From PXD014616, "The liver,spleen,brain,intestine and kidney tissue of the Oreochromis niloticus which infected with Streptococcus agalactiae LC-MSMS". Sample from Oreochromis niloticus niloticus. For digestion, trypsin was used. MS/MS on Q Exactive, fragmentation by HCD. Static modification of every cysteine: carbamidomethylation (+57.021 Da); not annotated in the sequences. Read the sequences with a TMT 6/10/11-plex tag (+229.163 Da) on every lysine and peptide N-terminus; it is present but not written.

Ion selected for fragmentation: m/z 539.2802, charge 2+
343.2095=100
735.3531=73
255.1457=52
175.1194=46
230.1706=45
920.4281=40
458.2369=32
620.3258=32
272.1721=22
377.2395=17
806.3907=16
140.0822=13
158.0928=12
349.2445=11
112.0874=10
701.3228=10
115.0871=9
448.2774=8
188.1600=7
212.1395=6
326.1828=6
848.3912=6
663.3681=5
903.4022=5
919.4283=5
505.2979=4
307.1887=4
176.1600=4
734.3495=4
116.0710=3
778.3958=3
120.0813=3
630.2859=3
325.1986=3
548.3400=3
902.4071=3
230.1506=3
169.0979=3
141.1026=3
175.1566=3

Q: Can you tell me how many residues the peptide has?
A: It has 8 residues.

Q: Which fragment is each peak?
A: y1 175.1194 | y2 272.1721 | y3 343.2095 | y4 458.2369 | y6 630.2859 | y7 701.3228 | b1 377.2395 | b2 448.2774 | b3 505.2979 | b4 620.3258 | b5 735.3531 | b6 806.3907 | y1-NH3 158.0928 | y2-NH3 255.1457 | y3-H2O 325.1986 | y3-NH3 326.1828 | a1 349.2445 | a6 778.3958 | internal-AP-CO 141.1026 | internal-AP 169.0979 | imm(R-NH3) 112.0874 | imm(F) 120.0813 | tag ion 230.1706

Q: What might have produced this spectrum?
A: FAGDDAPR
Probability: 99%
Alternatives: none

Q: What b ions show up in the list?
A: b1, b2, b3, b4, b5 and b6.

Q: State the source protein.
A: Actin, alpha, cardiac muscle 2 (ACTC1, A0A669CSE3), residues 144 to 151 (not unique: other genes encoding it, 19).

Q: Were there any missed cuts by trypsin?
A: No site was missed.